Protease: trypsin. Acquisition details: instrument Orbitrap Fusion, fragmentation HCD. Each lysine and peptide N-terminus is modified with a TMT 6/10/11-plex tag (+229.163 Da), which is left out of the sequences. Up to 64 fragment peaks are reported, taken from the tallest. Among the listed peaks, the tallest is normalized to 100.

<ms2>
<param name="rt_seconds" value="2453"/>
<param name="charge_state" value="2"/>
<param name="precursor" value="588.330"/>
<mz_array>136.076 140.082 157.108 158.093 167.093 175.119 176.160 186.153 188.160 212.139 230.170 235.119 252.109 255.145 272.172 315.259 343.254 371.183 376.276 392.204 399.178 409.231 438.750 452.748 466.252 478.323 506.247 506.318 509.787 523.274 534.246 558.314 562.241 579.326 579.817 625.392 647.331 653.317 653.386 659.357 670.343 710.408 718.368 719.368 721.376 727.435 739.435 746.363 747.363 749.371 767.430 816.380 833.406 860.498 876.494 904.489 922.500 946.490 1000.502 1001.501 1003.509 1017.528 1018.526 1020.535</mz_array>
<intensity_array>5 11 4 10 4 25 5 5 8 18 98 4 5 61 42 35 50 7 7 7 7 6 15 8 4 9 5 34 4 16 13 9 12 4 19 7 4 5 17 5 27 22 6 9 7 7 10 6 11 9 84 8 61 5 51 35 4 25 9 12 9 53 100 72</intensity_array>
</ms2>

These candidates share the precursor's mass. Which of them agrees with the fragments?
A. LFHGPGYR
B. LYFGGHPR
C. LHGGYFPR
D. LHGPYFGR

Answer: B (LYFGGHPR). For the b and y ions, the match counts are 3 for A, 14 for B, 6 for C and 3 for D.

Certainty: 99%
Marked peaks:
mz,ion
175.12,y1 +R
272.17,y2 +P
409.23,y3 +H
466.25,y4 +G
523.27,y5 +G
670.34,y6 +F
833.41,y7 +Y
343.25,b1 +L
506.32,b2 +Y
653.39,b3 +F
710.41,b4 +G
767.43,b5 +G
904.49,b6 +H
452.75,b6(2+)
157.11,y1-H2O
158.09,y1-NH3
255.15,y2-NH3
392.20,y3-NH3
506.25,y5-NH3
653.32,y6-NH3
816.38,y7-NH3
315.26,a1
478.32,a2
625.39,a3
739.44,a5
876.49,a6
579.33,p-H2O(2+)
579.82,p-NH3(2+)
235.12,internal HP
252.11,internal GGH
399.18,internal FGGH
136.08,imm. Y
230.17,intact tag